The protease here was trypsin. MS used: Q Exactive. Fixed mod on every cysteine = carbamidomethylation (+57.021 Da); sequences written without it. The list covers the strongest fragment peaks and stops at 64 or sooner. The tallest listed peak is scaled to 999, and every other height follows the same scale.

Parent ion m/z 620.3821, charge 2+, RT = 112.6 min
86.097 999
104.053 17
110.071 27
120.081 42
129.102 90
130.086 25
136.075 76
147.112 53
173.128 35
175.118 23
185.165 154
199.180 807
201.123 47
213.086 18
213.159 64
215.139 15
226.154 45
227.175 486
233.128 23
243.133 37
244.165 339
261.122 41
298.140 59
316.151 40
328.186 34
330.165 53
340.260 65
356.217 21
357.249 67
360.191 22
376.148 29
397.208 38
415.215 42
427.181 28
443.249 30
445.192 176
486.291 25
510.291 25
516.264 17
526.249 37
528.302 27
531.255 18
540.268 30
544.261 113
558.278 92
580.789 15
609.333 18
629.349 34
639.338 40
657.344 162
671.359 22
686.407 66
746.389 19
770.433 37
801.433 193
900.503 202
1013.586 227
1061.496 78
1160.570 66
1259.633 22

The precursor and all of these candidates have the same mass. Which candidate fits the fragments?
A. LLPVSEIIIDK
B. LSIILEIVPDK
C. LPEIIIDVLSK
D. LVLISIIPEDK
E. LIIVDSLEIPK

Final answer: E, LIIVDSLEIPK. Ion matches (b and y): 3 for A, 2 for B, 1 for C, 3 for D and 10 for E.

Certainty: 0.99
Fragment assignments: 86.10 -> imm L/I, 129.10 -> y1-H2O, 130.09 -> y1-NH3, 147.11 -> y1, 173.13 -> int. SL-CO, 185.17 -> int. IV-CO, 199.18 -> a2, 201.12 -> int. SL, 213.16 -> int. IV, 215.14 -> int. LE-CO, 226.15 -> y2-H2O, 227.18 -> b2, 243.13 -> int. LE, 244.17 -> y2, 298.14 -> int. DSL-H2O, 316.15 -> int. DSL, 328.19 -> int. IVD, 330.17 -> int. SLE, 340.26 -> b3, 356.22 -> int. LEI, 357.25 -> y3, 415.22 -> int. IVDS, 443.25 -> int. SLEI, 445.19 -> int. DSLE, 486.29 -> y4, 686.41 -> y6, 801.43 -> y7, 900.50 -> y8, 1013.59 -> y9
Likely interfering peptide: ILDPYVVGEEHYTVAR [z=3] - 175.12 -> y1, 609.33 -> y5, 746.39 -> y6, 1061.50 -> y9, 1160.57 -> y10, 1259.63 -> y11